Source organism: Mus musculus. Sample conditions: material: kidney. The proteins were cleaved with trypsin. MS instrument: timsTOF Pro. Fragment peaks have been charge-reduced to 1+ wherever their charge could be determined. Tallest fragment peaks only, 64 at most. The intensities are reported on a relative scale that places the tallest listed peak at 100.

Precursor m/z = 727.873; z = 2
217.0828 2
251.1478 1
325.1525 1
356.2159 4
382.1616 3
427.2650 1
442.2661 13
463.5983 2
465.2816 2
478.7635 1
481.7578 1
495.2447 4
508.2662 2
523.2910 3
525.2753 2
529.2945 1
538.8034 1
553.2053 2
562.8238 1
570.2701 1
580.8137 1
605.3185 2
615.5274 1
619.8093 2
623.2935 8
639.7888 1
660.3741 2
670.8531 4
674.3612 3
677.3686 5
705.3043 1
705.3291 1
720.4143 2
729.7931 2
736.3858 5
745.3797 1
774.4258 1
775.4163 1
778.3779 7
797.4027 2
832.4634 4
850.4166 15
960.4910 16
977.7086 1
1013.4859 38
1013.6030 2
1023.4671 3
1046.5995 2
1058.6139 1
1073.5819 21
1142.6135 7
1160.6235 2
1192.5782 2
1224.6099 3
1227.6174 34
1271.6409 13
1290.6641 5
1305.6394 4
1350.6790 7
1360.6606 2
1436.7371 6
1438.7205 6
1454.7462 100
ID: IHK(hib)PDPWLSEF
Confidence: probable, 90%
Close rivals: none in contention
Modifications: hydroxyisobutyrylation on K3
Elemental formula: C70H99N15O19
Theoretical neutral mass: 1453.7242 Da
Source protein: Peroxisomal bifunctional enzyme (Ehhadh, Q9DBM2)
Residues: 584-594
Protein's organism: Mus musculus
Specificity: one end was not made by the enzyme
Annotated peaks:
b8 1073.5819
b7 960.4910
b10-H2O 1271.6409
b9-H2O 1142.6135
y6 778.3779
b5 677.3686
y4 495.2447
y3 382.1616
b9 1160.6235
b3 465.2816
b6 774.4258
b9²⁺ 580.8137
b2 251.1478